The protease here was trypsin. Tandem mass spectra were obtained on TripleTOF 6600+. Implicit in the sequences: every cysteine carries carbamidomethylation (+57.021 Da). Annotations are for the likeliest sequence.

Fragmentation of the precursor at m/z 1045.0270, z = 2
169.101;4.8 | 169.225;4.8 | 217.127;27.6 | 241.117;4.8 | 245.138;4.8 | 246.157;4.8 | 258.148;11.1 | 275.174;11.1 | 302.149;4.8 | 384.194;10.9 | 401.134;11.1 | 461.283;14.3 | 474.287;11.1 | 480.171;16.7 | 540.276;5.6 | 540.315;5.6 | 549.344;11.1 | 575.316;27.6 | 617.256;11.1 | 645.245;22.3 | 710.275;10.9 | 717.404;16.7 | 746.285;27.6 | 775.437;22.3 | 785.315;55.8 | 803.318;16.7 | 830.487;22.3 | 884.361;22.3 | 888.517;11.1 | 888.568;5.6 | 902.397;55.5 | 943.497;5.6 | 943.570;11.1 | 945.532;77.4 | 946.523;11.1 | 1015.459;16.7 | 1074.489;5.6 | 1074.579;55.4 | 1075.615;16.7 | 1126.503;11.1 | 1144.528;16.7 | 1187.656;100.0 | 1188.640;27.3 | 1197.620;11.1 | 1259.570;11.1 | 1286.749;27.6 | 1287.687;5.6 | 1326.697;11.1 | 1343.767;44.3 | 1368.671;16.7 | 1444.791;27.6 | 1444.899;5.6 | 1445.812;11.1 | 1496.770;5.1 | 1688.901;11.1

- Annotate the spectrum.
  [(275.174, "y2"), (575.316, "y5"), (775.437, "y7"), (888.517, "y8"), (945.532, "y9"), (1074.579, "y10"), (1187.656, "y11"), (1286.749, "y12"), (1343.767, "y13"), (1444.791, "y14"), (1688.901, "y16"), (401.134, "b4"), (645.245, "b6"), (746.285, "b7"), (803.318, "b8"), (902.397, "b9"), (1015.459, "b10"), (1144.528, "b11"), (258.148, "y2-NH3"), (480.171, "b5-H2O"), (785.315, "b8-H2O"), (884.361, "b9-H2O"), (1126.503, "b11-H2O"), (617.256, "a6")]

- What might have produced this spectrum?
    (-17.03)-QSDSPFTGVLEGLSLNSVQK: 0.99

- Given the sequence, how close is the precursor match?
  The theoretical value, m/z 1045.0260, yields a relative error of +0.9 ppm.

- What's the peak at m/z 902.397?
  m/z: 902.397 | Ion: b9 | Description: the first 9 residues (QSDSPFTGV), charge 1+

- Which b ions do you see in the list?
  b4, b6, b7, b8, b9, b10 and b11.

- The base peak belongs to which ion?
  The peak at m/z 1187.656 is the ion y11, which here means the last 11 residues (LEGLSLNSVQK), charge 1+.